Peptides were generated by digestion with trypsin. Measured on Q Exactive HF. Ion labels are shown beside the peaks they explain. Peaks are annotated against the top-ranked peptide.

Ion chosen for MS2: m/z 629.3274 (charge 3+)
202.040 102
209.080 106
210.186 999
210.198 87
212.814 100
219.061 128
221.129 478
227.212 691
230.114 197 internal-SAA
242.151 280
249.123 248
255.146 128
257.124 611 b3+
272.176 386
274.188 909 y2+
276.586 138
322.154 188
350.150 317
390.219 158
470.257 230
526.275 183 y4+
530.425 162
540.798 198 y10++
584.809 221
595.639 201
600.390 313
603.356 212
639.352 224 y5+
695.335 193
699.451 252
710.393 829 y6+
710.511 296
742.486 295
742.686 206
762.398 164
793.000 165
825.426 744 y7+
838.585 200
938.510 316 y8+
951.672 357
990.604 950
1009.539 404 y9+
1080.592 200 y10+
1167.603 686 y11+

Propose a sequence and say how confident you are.
GAQYWLSAALDALHDVR (0.99)

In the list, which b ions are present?
b3.

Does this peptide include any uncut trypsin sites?
There are none.